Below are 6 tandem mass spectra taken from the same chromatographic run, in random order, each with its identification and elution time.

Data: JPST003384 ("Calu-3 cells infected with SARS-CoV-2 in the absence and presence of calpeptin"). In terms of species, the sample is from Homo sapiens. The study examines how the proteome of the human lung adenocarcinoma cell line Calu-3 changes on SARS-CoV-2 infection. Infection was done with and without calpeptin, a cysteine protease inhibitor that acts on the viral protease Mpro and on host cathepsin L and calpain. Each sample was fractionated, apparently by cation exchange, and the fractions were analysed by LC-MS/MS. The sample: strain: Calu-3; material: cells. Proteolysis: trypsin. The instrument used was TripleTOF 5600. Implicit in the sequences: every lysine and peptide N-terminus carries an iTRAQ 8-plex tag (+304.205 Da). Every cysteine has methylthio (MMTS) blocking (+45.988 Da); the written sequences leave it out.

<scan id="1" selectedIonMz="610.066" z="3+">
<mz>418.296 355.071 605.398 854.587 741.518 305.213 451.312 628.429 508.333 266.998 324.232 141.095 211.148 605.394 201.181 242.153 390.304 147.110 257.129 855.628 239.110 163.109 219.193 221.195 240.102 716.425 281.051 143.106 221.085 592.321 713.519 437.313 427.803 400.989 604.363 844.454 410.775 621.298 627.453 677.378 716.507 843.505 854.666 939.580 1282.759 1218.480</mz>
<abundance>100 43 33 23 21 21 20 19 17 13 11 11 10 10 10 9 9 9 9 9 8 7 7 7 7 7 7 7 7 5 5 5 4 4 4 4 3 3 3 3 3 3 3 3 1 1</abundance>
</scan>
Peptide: IPILLIQQPGK - 0.99
What each peak is: 418.296 [b1], 854.587 [b5], 741.518 [b4], 305.213 [intact tag], 451.312 [y1], 628.429 [b3], 508.333 [y2], 605.394 [y3], 390.304 [a1], 716.425 [y4-NH3], 713.519 [a4]
Recorded at 51.6 min

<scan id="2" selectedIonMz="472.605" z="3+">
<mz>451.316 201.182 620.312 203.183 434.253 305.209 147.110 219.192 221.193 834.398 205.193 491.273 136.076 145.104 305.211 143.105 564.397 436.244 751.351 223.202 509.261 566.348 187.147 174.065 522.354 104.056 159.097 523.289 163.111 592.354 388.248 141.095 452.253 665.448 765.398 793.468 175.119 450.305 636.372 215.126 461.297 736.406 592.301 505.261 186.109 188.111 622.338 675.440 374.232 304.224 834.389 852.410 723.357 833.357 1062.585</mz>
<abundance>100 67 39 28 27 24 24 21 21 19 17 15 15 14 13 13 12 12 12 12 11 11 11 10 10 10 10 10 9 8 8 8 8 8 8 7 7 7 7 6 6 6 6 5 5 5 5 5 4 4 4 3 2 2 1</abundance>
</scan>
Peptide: EGEMTLK - 0.99
What each peak is: 451.316 [y1], 620.312 [b3], 434.253 [b1], 834.398 [b5-H2O], 491.273 [b2], 305.211 [intact tag], 564.397 [y2], 751.351 [b4], 665.448 [y3], 852.410 [b5], 723.357 [a4]
Recorded at 31.9 min

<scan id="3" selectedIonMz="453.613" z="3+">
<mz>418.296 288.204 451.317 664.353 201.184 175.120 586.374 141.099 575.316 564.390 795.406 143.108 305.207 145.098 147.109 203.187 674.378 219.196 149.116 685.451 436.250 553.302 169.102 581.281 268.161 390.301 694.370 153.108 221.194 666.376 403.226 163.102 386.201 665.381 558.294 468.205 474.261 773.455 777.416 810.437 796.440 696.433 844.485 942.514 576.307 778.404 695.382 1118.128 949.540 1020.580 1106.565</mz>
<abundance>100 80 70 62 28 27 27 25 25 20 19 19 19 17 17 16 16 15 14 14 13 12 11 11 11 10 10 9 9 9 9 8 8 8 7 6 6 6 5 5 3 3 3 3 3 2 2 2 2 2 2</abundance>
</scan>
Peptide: LPAVVTADLR - 0.99
What each peak is: 418.296 [b1], 288.204 [y2], 175.120 [y1], 575.316 [y5], 674.378 [y6], 685.451 [b4], 390.301 [a1], 403.226 [y3], 386.201 [y3-NH3], 558.294 [y5-NH3], 474.261 [y4], 773.455 [y7], 844.485 [y8]
Recorded at 46.7 min

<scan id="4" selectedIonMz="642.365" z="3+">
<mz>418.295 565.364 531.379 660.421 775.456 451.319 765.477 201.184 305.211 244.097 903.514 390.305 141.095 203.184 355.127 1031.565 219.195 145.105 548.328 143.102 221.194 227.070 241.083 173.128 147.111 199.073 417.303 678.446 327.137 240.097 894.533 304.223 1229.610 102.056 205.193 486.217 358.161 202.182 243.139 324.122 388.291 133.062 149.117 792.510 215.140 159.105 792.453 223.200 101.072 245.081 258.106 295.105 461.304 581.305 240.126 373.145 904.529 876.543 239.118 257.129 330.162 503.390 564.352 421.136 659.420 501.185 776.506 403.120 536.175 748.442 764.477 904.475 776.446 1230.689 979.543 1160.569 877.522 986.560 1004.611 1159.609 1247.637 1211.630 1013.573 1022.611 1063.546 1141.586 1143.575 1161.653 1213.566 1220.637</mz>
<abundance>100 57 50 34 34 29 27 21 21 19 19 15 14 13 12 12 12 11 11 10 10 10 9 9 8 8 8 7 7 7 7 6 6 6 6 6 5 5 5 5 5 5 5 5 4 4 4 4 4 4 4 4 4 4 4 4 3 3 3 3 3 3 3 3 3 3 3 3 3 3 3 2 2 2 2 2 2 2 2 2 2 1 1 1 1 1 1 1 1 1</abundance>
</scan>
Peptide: IIEDQQESLNK - 0.99
What each peak is: 418.295 [b1], 565.364 [y2], 531.379 [b2], 660.421 [b3], 775.456 [b4], 451.319 [y1], 765.477 [y4], 305.211 [intact tag], 903.514 [b5], 390.305 [a1], 1031.565 [b6], 548.328 [y2-NH3], 678.446 [y3], 894.533 [y5], 1229.610 [b8-H2O], 102.056 [immonium E], 486.217 [int. IEDQ], 358.161 [int. IED], 101.072 [immonium Q], 503.390 [a2], 748.442 [y4-NH3], 1247.637 [b8], 1013.573 [b6-H2O], 1143.575 [b7-NH3]
Recorded at 36.3 min

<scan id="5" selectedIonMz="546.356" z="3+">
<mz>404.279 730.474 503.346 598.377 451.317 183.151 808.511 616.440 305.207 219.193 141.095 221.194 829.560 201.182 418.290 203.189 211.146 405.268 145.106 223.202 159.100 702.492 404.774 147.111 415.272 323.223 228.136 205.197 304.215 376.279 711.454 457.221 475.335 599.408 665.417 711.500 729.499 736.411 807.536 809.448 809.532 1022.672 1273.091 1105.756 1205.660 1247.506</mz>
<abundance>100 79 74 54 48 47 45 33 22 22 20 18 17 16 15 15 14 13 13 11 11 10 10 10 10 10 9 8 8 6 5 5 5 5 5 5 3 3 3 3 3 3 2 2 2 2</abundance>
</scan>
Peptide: VVINVPIFK - 0.99
What each peak is: 404.279 [b1], 730.474 [b4], 503.346 [b2], 598.377 [y2], 451.317 [y1], 808.511 [y4], 616.440 [b3], 829.560 [b5], 376.279 [a1], 1022.672 [b7-NH3]
Recorded at 50.7 min

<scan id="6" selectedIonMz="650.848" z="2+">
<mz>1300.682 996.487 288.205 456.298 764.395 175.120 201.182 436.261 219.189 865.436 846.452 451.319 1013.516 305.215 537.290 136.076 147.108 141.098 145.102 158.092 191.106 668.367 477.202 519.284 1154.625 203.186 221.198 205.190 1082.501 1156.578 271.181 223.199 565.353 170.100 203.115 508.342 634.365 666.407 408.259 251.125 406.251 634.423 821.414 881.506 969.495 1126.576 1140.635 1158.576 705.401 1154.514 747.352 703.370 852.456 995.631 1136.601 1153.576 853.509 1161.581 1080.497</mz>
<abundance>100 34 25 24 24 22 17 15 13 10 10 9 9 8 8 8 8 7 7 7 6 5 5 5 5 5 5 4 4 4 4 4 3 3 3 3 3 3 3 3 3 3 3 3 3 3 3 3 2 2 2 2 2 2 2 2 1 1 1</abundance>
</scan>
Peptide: MTPSYEIR - 0.95
What each peak is: 288.205 [y2], 764.395 [y6], 175.120 [y1], 436.261 [b1], 865.436 [y7], 305.215 [intact tag], 136.076 [immonium Y], 158.092 [y1-NH3], 477.202 [int. PSYE], 519.284 [b2-H2O], 271.181 [y2-NH3], 634.365 [b3], 408.259 [a1], 1126.576 [b7], 703.370 [b4-H2O]
Recorded at 33.4 min